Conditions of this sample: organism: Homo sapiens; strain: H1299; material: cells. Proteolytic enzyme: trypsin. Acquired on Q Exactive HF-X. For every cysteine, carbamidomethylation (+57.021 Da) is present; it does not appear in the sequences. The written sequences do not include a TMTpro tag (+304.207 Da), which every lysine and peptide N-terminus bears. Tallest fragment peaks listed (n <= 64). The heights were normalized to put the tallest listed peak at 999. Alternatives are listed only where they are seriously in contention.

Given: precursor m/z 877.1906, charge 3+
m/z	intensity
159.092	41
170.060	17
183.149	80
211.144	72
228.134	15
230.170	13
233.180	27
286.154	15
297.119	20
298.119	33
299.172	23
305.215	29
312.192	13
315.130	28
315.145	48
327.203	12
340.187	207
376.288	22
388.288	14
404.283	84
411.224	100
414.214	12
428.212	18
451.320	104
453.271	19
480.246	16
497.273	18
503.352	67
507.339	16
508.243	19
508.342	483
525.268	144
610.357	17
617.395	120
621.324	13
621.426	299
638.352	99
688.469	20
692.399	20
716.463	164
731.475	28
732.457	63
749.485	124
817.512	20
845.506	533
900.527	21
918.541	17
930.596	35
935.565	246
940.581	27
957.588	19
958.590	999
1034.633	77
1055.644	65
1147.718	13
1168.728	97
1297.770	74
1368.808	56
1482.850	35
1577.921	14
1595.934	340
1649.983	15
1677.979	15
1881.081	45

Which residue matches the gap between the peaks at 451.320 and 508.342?
Observed difference: 57.022. Matching residue: glycine (G). Residue mass: 57.021.

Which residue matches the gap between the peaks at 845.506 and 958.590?
The spacing comes out at 113.084. That corresponds to leucine or isoleucine (L/I), residue mass 113.084.

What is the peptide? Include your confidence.
VVNVELPIEANLVWQLGK
How sure: confident

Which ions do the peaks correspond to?
Imm-W = 159.09, internal LP-CO = 183.15, internal LP = 211.14, internal NL = 228.13, internal VW = 286.15, internal EAN-H2O = 297.12, internal ANL = 299.17, whole tag = 305.22, internal EAN = 315.13, internal WQ = 315.15, internal NLV = 327.20, internal ELP = 340.19, a1 = 376.29, b1 = 404.28, internal PIEA = 411.22, internal VWQ = 414.21, internal IEAN = 428.21, y1 = 451.32, internal ELPI = 453.27, b2 = 503.35, y2 = 508.34, internal PIEAN = 525.27, b3 = 617.40, y3 = 621.43, internal PIEANL = 638.35, a4 = 688.47, b4 = 716.46, y4-H2O = 731.48, y4-NH3 = 732.46, y4 = 749.49, a5 = 817.51, b5 = 845.51, y5-NH3 = 918.54, a6 = 930.60, y5 = 935.57, b6-H2O = 940.58, b6 = 958.59, y6 = 1034.63, b7 = 1055.64, y7 = 1147.72, b8 = 1168.73, b9 = 1297.77, b10 = 1368.81, b11 = 1482.85, b12-H2O = 1577.92, b12 = 1595.93, b13-NH3 = 1677.98, b14 = 1881.08